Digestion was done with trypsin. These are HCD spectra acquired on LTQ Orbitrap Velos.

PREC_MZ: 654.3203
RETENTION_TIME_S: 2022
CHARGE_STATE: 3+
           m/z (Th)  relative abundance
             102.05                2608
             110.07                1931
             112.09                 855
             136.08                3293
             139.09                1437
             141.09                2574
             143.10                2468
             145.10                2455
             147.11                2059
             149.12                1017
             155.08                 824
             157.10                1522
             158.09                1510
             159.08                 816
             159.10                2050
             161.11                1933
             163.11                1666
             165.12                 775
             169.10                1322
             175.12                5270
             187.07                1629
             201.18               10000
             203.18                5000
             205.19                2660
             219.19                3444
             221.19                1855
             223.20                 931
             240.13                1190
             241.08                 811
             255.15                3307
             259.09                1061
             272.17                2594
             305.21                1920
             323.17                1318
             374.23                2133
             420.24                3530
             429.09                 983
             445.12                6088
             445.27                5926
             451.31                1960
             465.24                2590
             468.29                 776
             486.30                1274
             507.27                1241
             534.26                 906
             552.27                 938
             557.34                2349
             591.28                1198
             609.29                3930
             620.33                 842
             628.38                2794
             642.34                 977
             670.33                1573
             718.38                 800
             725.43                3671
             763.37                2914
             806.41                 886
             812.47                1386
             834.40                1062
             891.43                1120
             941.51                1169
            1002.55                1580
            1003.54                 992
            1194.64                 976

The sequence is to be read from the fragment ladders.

Precursor m/z 654.3203, charge 3+, neutral mass 1959.939 Da.

From a start of water plus a proton (19.018), the y ions read from the C-terminal end:
y1 175.12: +156.10 = R
y2 272.17: +97.05 = P
y4 486.30: +214.13 = a gap, perhaps L/I + T
y5 557.34: +71.04 = A
y6 628.38: +71.04 = A
y7 725.43: +97.05 = P
y8 812.47: +87.04 = S
y9 941.51: +129.04 = E
Delta mass, final y ion to intact peptide (MH+): 1019.44 = a gap, not read here

The b-ion series, read from the N-terminus, with a start of 1.007 (one proton):
b1 465.24: +464.23 = C(+57.02) with the terminal +304.21
b2 552.27: +87.03 = S
b3 609.29: +57.02 = G
b5 763.37: +154.08 = a gap, perhaps G + P
b6 834.40: +71.03 = A
b7 891.43: +57.03 = G

Joining the ladders at b 891.43 and y 941.51: 129.01 = E

Reading, N- to C-terminus: [iTRAQ8plex]-C[Carbamidomethyl]SG[154.08]AGEESPAA[214.13]PR (unresolved stretches are given as masses).

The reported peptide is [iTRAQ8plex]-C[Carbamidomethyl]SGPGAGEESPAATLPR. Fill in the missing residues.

154.08: PG, 154.074 by calculation
214.13: TL, 214.132 by calculation
Total: 1959.963 Da calculated, 1959.939 Da from the precursor.

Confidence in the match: strong, 90%
Assigned peaks: y1 (175.12), y2 (272.17), y4 (486.30), y5 (557.34), y6 (628.38), y7 (725.43), y8 (812.47), y9 (941.51), b1 (465.24), b2 (552.27), b3 (609.29), b5 (763.37), b6 (834.40), b7 (891.43), y1-NH3 (158.09), y2-NH3 (255.15), y4-H2O (468.29), b2-H2O (534.26), b3-H2O (591.28), a6 (806.41), internal PAA (240.13), imm E (102.05), imm R-NH3 (112.09), tag ion (305.21)